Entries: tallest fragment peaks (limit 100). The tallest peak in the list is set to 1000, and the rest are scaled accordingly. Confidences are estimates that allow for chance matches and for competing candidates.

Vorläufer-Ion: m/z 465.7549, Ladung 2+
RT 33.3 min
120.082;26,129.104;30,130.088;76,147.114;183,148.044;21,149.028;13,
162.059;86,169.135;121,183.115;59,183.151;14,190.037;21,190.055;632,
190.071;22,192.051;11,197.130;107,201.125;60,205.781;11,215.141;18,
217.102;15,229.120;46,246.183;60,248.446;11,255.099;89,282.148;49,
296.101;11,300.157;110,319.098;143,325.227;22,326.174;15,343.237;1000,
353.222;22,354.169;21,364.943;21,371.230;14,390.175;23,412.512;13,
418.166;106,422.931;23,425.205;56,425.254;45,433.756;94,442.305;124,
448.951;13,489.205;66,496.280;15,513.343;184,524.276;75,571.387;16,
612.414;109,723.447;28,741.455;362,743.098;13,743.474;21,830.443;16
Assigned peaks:
| m/z | ion |
|---|---|
| 343.237 | y3 |
| 190.055 | b1 |
| 741.455 | y7 |
| 513.343 | y5 |
| 147.114 | y1 |
| 319.098 | b2 |
| 442.305 | y4 |
| 169.135 | int(VP-CO) |
| 300.157 | int(EVA) |
| 612.414 | y6 |
| 197.130 | int(VP) |
| 418.166 | b3 |
| 433.756 | p-CH4SO++ |
| 255.099 | b2-CH4SO |
| 162.059 | a1 |
| 130.088 | y1-NH3 |
| 524.276 | b5-CH4SO |
| 489.205 | b4 |
| 201.125 | int(EV-CO) |
| 246.183 | y2 |
| 425.205 | b4-CH4SO |
| 282.148 | int(EVA-H2O) |
| 229.120 | int(EV) |
| 129.104 | y1-H2O |
| 723.447 | y7-H2O |
| 390.175 | a3 |
| 325.227 | y3-H2O |
| 354.169 | b3-CH4SO |
| 371.230 | y7++ |
Top hit: (+42.01)-M(+15.99)EVAVPVK - 0.99
PTMs: acetylation on the N-terminus and oxidation on M1 | Formula: C41H71N9O13S | Calculated mass: 929.4892 Da | Cleavages seen: 7 of 7 | From protein: Zinc finger protein 444 (ZNF444, Q8N0Y2) | Residues whose order the peaks leave open: none

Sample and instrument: The sample was prepared from Homo sapiens. Proteolysis was carried out with trypsin. MS/MS fragmentation: HCD.